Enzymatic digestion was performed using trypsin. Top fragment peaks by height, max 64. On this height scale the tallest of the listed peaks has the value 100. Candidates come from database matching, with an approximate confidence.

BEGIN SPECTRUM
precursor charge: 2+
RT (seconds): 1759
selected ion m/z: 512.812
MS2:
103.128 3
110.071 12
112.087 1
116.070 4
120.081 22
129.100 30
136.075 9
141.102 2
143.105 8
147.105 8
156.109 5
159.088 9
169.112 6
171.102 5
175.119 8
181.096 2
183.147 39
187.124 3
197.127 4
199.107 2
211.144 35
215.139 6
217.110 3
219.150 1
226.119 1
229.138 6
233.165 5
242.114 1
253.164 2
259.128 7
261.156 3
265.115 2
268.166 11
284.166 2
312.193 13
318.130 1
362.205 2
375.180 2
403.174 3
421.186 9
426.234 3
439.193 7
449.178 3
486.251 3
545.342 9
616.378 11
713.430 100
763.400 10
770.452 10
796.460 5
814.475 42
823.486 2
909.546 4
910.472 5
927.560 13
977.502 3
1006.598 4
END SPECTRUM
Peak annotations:
175.119: y1 +R
545.342: y5
616.378: y6 +A
713.430: y7 +P
814.475: y8 +T
927.560: y9 +L
211.144: b2 +PL
312.193: b3 +T
796.460: y8-H2O
909.546: y9-H2O
183.147: a2
181.096: internal TP-H2O
197.127: internal LT-H2O
199.107: internal TP
215.139: internal LT
426.234: internal PASGL
112.087: immonium R-NH3
Proposed sequence: PLTPASGLIR
How sure: confident
Next best: nothing close
PTMs: none
Formula: C46H81N13O13
Matched intensity: 56%
Cleavages seen: 6 of 9
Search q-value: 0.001
Specificity: one end was not made by the enzyme
Stretches of unproven order: S6-I9